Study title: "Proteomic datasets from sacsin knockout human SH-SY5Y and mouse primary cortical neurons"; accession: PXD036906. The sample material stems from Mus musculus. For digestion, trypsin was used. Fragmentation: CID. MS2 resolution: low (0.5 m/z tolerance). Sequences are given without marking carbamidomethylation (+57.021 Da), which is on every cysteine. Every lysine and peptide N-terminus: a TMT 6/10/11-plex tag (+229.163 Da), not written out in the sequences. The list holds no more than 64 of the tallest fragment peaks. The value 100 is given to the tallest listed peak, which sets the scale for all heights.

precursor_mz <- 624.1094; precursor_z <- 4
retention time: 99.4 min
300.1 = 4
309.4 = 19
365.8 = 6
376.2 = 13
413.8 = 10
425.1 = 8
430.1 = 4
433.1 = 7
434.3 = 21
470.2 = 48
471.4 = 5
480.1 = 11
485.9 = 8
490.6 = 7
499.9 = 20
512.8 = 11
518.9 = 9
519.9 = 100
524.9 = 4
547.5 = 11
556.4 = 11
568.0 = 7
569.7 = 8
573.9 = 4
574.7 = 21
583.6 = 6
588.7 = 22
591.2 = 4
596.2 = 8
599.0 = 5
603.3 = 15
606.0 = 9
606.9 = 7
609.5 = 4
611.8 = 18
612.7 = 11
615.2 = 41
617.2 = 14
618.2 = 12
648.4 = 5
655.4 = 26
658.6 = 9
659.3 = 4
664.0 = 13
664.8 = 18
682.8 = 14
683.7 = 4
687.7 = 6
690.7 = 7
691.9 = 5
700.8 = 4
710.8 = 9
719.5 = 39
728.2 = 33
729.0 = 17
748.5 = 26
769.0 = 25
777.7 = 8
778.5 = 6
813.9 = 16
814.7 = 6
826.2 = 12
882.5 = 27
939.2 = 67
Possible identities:
1. SIPLEGLVQSELMHLPSGK (confidence 99%)
Modifications: only the fixed ones; Formula: C106[13C]8H191N25[15N]2O32S; Theoretical neutral mass: 2492.4078 Da; Matched intensity: 46%
Matched peaks: 376.2 = y1 | 430.1 = b2 | 433.1 = y2 | 470.2 = b7++ | 518.9 = y12+++ | 519.9 = y3 | 556.4 = y8++ or y13+++ | 574.7 = b9-H2O++ | 583.6 = b9++ | 599.0 = y4-H2O | 617.2 = y4 | 664.0 = y10++ | 728.2 = y11++ | 748.5 = b12++ | 777.7 = y12++ | 813.9 = b13++ | 826.2 = b6 | 882.5 = b14++ | 939.2 = b7 or b15++